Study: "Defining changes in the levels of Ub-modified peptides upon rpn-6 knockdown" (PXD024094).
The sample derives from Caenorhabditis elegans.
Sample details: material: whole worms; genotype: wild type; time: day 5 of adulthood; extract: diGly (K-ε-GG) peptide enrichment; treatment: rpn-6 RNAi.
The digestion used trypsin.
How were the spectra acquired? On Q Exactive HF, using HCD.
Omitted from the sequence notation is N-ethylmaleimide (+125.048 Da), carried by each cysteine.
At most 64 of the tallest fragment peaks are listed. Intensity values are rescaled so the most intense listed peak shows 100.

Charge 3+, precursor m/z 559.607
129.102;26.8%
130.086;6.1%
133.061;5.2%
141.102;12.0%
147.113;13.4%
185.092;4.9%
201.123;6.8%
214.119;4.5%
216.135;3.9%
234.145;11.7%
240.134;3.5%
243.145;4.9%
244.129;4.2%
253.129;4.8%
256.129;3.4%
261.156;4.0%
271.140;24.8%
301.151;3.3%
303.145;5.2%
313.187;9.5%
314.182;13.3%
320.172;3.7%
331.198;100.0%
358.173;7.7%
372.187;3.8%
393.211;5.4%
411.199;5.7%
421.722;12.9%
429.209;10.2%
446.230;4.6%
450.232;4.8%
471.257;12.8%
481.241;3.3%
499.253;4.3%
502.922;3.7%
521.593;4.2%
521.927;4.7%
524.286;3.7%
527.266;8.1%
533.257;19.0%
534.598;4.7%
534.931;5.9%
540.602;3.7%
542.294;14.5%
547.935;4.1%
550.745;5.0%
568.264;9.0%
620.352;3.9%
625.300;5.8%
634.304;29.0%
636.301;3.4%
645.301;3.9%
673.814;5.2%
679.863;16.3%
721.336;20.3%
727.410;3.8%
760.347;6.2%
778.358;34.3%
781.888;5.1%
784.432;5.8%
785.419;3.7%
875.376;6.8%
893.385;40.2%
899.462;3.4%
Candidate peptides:
1. AK(+114.04)DLK(+114.04)DGSTSDPSK (prob. 0.85)
2. anything else (prob. 0.15)
Modified residues: a diglycine remnant of ubiquitin on K2 and a diglycine remnant of ubiquitin on K5
Chemical formula: C67H113N21O29
Explained intensity: 67%
Organism: Caenorhabditis elegans
Measured neutral mass: 1675.799 Da
What each peak is: y1-18 (129.10), y1-17 (130.09), y1 (147.11), internal PS (185.09), y2-18 (216.14), y2 (234.15), y3-18 (313.19), b2 (314.18), y3 (331.20), internal K(+114.04)D (358.17), b3-18 (411.20), b3 (429.21), b6^2 (450.23), internal K(+114.04)DL (471.26), b4-18 (524.29), y5 (533.26), b4 (542.29), y10^2 (568.26), y6 (634.30), b11^2 (673.81), y7 (721.34), y8-18 (760.35), y8 (778.36), b5 (784.43), y9-18 (875.38), y9 (893.39), b6 (899.46)